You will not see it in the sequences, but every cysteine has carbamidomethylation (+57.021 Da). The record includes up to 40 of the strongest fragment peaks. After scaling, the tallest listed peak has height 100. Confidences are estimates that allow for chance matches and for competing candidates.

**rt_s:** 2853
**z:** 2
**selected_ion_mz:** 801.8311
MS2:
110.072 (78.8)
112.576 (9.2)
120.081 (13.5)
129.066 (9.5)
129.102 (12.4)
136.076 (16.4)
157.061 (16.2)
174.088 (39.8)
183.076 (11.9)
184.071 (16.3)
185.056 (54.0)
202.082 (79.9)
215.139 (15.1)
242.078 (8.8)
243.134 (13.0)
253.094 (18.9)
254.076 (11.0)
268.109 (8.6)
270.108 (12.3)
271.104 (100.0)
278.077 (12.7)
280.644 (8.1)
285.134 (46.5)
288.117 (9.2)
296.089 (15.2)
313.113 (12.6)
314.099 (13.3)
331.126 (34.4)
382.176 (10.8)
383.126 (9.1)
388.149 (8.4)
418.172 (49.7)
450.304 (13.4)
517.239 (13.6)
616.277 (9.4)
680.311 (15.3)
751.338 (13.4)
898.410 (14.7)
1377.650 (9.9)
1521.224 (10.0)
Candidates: {"NSEADGMFAYVFHD": 0.99}
Modified residues: none
Calculated mass: 1601.6457 Da
Matched intensity: 76%
Backbone bonds with an ion: 8 of 13
From protein: Plexin-A4 (PLXNA4, Q9HCM2)
Identified fragments:
110.07 imm(H)
120.08 imm(F)
136.08 imm(Y)
174.09 a_2
184.07 b_2-H2O
185.06 b_2-NH3
202.08 b_2
253.09 y_2-H2O
270.11 int(SEA-H2O)
271.10 y_2
285.13 int(FH)
288.12 int(SEA)
313.11 b_3-H2O
314.10 b_3-NH3
331.13 b_3
382.18 int(FAY)
418.17 y_3
517.24 y_4
680.31 y_5
751.34 y_6
898.41 y_7

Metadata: The material is from Homo sapiens. The data were collected using HCD fragmentation.